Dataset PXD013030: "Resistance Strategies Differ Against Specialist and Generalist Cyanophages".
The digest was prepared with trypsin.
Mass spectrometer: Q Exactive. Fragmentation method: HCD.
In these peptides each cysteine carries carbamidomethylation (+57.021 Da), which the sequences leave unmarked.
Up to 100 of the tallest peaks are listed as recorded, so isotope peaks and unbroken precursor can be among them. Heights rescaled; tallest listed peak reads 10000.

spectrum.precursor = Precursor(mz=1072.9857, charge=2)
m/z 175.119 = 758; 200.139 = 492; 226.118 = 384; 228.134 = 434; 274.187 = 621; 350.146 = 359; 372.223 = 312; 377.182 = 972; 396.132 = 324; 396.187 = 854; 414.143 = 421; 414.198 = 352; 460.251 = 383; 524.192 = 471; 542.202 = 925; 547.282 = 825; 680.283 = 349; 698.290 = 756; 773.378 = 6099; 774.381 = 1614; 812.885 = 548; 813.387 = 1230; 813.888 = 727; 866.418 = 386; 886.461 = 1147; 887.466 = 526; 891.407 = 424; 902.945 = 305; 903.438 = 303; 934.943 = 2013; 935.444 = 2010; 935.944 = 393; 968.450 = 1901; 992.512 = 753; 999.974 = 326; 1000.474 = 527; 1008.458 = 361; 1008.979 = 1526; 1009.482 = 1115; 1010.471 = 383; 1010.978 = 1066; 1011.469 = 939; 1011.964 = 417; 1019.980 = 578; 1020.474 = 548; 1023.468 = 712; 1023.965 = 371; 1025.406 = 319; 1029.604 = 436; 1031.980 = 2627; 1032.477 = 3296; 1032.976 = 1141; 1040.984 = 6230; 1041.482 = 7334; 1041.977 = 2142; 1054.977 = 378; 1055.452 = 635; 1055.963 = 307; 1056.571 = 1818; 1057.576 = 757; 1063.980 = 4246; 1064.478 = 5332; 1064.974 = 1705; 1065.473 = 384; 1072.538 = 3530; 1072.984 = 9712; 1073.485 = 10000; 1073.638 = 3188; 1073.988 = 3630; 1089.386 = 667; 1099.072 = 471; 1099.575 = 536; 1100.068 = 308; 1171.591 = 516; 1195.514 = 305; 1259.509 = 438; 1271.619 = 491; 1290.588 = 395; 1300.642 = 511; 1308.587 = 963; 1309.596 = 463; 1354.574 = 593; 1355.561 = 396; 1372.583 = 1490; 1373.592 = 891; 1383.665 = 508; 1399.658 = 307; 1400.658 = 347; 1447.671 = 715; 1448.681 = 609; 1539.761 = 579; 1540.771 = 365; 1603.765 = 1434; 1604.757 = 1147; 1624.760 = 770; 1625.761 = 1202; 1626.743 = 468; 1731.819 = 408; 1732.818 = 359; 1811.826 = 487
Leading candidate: EM[Oxidation]HQGVM[Oxidation]EDGLLPESGEVR
How sure: 0.99
Alternatives: none close
Modifications: oxidation on M2 and oxidation on M7 | Share of listed intensity explained: 69% | Backbone bonds with an ion: 14 of 18 | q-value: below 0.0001 | Residues the ladder does not order: G5-V6, G10-L11, P13-E14, G16-E17
Peak annotations: 175.119 = y1, 274.187 = y2, 460.251 = y4, 547.282 = y5, 773.378 = y7, 886.461 = y8, 1056.571 = y10, 1171.591 = y11, 1300.642 = y12, 1447.671 = y13, 1603.765 = y15, 1731.819 = y16, 866.418 = y16 2+, 934.943 = y17 2+, 1008.458 = y18 2+, 414.143 = b3, 542.202 = b4, 698.290 = b6, 1089.386 = b9, 1259.509 = b11, 1372.583 = b12, 1383.665 = y13-CH4SO, 1539.761 = y15-CH4SO, 902.945 = y17-CH4SO 2+, 350.146 = b3-CH4SO, 396.132 = b3-H2O, 524.192 = b4-H2O, 680.283 = b6-H2O, 1308.587 = b12-CH4SO, 1354.574 = b12-H2O, 1355.561 = b12-NH3, 1040.984 = precursor-CH4SO 2+, 1063.980 = precursor-H2O 2+, 1072.984 = precursor 2+, 774.381 = y7 isotope, 887.466 = y8 isotope, 935.444 = y17 2+ isotope, 935.944 = y17 2+ 2nd isotope, 1041.482 = precursor-CH4SO 2+ isotope, 1041.977 = precursor-CH4SO 2+ 2nd isotope, 1057.576 = y10 isotope, 1064.478 = precursor-H2O 2+ isotope, 1064.974 = precursor-H2O 2+ 2nd isotope, 1065.473 = precursor-H2O 2+ 3rd isotope, 1073.485 = precursor 2+ isotope, 1073.988 = precursor 2+ 2nd isotope, 1309.596 = b12-CH4SO isotope, 1373.592 = b12 isotope, 1448.681 = y13 isotope, 1540.771 = y15-CH4SO isotope, 1604.757 = y15 isotope, 1732.818 = y16 isotope